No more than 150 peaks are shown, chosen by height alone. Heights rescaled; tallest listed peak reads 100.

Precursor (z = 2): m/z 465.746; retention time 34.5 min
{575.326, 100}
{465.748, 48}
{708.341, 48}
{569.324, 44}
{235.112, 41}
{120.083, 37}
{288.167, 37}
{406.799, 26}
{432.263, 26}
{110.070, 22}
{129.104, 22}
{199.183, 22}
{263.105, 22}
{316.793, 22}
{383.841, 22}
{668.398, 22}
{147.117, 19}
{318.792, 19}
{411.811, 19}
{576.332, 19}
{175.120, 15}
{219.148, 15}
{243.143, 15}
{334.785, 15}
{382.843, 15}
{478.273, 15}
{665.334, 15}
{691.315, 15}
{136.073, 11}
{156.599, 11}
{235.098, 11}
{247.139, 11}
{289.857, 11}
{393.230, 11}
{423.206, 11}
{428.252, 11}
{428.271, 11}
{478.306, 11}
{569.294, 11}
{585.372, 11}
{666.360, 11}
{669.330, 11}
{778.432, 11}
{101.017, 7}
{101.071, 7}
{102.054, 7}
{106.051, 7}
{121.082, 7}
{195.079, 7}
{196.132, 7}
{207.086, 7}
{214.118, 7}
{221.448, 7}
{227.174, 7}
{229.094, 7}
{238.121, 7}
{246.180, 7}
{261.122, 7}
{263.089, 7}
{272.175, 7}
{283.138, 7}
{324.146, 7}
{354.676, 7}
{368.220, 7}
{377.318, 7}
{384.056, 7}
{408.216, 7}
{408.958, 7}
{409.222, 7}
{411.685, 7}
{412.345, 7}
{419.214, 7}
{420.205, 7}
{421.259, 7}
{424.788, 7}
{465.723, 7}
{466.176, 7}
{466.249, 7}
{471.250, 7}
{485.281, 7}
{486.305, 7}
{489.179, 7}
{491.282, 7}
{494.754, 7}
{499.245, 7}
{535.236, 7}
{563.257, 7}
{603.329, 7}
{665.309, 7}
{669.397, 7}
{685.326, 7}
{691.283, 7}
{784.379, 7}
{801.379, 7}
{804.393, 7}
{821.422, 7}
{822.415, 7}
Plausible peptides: {"DFVHWVK": "almost certain, 99%"}
Theoretical neutral mass: 929.4759 Da; Share of listed intensity explained: 27%; Backbone bonds with an ion: 6 of 6; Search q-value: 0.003; Measured neutral mass: 929.477 Da
Peak assignments: 110.070 Imm-H, 120.083 Imm-F, 129.104 y1-H2O, 147.117 y1, 235.112 a2, 246.180 y2, 263.105 b2, 408.216 y6^2+, 432.263 y3, 465.748 precursor^2+, 466.249 precursor^2+ isotope, 499.245 b4, 569.324 y4, 668.398 y5, 669.397 y5 isotope, 685.326 b5, 784.379 b6

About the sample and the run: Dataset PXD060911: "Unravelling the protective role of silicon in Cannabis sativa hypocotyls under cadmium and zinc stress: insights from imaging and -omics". This sample is of Cannabis sativa origin. Protease: trypsin. Spectra were acquired by CID fragmentation; the instrument was TripleTOF 6600.